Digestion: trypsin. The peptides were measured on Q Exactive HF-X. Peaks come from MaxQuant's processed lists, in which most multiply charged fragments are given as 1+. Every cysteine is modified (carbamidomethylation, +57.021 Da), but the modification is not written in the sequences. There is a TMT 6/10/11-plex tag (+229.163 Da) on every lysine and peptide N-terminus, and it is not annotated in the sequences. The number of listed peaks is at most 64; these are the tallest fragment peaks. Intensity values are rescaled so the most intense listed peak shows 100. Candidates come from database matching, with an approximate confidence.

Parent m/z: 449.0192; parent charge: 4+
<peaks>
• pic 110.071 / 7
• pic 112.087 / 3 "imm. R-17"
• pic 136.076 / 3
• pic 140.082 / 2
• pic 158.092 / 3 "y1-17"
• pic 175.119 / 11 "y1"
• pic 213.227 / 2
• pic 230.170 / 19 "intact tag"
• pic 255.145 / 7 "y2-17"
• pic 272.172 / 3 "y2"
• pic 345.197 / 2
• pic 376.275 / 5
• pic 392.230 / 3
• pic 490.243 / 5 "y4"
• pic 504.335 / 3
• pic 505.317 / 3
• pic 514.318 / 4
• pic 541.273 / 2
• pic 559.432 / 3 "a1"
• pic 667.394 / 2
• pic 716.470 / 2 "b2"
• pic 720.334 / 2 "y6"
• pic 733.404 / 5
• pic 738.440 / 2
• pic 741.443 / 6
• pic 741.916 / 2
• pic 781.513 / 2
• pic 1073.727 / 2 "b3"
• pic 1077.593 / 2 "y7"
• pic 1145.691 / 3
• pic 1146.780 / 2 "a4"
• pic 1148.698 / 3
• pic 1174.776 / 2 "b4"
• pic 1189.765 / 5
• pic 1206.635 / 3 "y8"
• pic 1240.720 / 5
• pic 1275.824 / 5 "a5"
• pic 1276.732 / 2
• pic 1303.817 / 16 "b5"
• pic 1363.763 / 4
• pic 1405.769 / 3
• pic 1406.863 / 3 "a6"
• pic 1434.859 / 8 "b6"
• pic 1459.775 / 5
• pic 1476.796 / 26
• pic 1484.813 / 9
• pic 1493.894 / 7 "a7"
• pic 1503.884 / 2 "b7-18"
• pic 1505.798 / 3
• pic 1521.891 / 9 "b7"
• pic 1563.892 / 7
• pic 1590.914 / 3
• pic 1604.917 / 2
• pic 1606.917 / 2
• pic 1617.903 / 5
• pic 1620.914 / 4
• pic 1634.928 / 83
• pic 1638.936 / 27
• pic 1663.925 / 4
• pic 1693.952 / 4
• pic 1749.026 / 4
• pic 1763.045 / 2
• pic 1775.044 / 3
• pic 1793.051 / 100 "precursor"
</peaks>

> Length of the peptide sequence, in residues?
9 amino acid residues.

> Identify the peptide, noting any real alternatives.
KEKTEMSPR (0.99)

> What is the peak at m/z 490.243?
It is y4 at m/z 490.243: the last 4 residues (MSPR), charge 1+.